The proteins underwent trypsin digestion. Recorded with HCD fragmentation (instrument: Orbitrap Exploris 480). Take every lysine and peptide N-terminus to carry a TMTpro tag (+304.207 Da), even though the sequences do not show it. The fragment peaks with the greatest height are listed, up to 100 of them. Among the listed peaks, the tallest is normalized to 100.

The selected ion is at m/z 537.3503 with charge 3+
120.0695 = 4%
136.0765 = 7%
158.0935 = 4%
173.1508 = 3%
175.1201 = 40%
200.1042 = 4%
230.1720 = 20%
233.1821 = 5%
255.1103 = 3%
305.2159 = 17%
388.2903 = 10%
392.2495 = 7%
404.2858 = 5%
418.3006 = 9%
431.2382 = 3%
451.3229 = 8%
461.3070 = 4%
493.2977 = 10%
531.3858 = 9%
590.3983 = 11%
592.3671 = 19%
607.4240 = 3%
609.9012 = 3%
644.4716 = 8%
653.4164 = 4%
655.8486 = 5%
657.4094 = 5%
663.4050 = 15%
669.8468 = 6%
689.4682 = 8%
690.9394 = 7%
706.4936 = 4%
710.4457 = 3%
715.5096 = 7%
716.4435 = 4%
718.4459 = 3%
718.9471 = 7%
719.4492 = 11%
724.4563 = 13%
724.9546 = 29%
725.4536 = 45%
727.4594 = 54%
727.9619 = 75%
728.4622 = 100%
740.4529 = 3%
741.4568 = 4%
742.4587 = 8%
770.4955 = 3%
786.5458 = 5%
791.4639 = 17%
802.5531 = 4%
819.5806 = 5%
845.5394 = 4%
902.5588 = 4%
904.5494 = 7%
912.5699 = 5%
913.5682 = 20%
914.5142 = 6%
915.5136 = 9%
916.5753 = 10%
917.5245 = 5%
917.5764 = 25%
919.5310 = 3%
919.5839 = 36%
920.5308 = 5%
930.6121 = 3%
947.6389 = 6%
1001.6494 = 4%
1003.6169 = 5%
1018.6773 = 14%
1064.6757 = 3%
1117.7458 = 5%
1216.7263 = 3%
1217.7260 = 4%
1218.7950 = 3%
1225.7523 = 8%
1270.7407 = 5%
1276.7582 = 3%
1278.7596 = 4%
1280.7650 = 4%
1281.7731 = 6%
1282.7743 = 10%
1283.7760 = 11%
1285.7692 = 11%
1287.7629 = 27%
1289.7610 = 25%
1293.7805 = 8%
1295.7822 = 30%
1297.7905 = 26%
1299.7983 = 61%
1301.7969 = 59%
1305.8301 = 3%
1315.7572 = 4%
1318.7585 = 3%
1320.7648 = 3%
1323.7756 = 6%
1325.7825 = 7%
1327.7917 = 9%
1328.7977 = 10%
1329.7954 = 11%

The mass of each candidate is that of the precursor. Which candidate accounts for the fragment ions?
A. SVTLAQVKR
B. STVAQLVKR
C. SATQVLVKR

STVAQLVKR, labeled B. The b and y ion matches total 11 for A, 16 for B and 11 for C.

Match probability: 99%
Assignments:
- y1-17, 158.09
- y1, 175.12
- cleaved tag, 305.22
- b1, 392.25
- b2, 493.30
- y2-17, 590.40
- b3, 592.37
- y2, 607.42
- y8(2+), 609.90
- b4, 663.41
- y3-17, 689.47
- y3, 706.49
- b5, 791.46
- y4-17, 802.55
- y4, 819.58
- b6, 904.55
- y5-17, 930.61
- y5, 947.64
- y6-17, 1001.65
- b7, 1003.62
- y6, 1018.68
- y7, 1117.75
- y8, 1218.80